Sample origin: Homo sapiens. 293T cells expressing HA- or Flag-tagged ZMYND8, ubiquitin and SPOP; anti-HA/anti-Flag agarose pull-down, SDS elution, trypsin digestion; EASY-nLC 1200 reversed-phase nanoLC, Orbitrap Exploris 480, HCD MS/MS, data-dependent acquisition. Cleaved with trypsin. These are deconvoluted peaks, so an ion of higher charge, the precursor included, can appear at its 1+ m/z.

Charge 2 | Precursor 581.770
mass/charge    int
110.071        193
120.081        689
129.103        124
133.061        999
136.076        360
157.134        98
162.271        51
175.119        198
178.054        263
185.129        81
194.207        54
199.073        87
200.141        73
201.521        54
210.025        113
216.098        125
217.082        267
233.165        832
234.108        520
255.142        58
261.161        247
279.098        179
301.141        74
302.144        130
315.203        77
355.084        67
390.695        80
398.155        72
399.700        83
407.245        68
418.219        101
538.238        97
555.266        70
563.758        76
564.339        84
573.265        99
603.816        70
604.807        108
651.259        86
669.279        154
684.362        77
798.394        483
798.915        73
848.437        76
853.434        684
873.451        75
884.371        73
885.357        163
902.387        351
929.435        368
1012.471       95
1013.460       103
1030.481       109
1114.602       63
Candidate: LFTAHNNMTN (70%)
Measured neutral mass: 1161.525 Da
Peaks accounted for:
m/z 110.071: immonium H
m/z 120.081: immonium F
m/z 133.061: y(1)
m/z 216.098: y(2)-H2O
m/z 217.082: y(2)-NH3
m/z 233.165: a(2)
m/z 234.108: y(2)
m/z 261.161: b(2)
m/z 390.695: b(7)-H2O 2+
m/z 399.700: b(7) 2+
m/z 573.265: precursor-NH3 2+
m/z 798.394: b(7)
m/z 884.371: y(8)-H2O
m/z 885.357: y(8)-NH3
m/z 902.387: y(8)
m/z 929.435: b(8)
m/z 1012.471: b(9)-H2O
m/z 1013.460: b(9)-NH3
m/z 1030.481: b(9)